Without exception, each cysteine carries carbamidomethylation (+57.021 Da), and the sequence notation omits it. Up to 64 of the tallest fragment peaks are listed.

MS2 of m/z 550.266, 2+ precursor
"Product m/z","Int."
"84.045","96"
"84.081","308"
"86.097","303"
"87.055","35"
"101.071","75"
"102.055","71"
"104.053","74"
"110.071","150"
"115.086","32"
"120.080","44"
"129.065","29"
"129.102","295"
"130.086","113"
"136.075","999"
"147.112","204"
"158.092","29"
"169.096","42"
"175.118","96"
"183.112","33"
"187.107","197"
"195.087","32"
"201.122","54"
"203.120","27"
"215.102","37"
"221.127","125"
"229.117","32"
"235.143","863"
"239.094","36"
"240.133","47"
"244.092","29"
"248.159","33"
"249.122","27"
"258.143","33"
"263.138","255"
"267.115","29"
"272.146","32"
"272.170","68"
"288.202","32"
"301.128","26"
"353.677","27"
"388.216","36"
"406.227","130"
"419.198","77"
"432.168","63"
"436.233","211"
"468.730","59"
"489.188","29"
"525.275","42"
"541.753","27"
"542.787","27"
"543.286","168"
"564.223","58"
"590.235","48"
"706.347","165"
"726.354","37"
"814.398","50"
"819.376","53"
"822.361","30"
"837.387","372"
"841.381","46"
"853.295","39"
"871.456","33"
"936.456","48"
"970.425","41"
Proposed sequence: YVMYHGTTK
Confidence in the match: confident, 99%
Elemental formula: C50H74N12O14S
Theoretical neutral mass: 1098.5168 Da
Intensity explained: 67%
Backbone bonds with an ion: 7 of 8
Explained peaks: immonium Y = 136.075 | a(2) = 235.143 | y(7) = 837.387 | immonium K-17 = 84.081 | y(1)-18 = 129.102 | b(2) = 263.138 | y(1) = 147.112 | y(5) = 543.286 | y(6) = 706.347 | immonium H = 110.071 | y(4) = 406.227 | y(1)-17 = 130.086 | y(7)^2 = 419.198 | immonium M = 104.053 | int MYH = 432.168 | y(8)^2 = 468.730 | y(7)-18 = 819.376 | y(8) = 936.456 | y(5)-18 = 525.275 | y(4)-18 = 388.216 | y(2) = 248.159 | int HG = 195.087 | y(5)^2 = 272.146 | int MYHG = 489.188 | y(6)^2 = 353.677 | precursor-17^2 = 541.753 | int YH = 301.128

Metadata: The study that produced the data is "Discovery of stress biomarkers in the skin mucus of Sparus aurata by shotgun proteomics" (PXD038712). Species of origin: Sparus aurata. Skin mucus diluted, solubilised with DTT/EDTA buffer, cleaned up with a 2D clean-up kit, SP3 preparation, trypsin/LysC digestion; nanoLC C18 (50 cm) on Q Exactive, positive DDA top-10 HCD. Digestion: trypsin. The mass spectrometer was Q Exactive.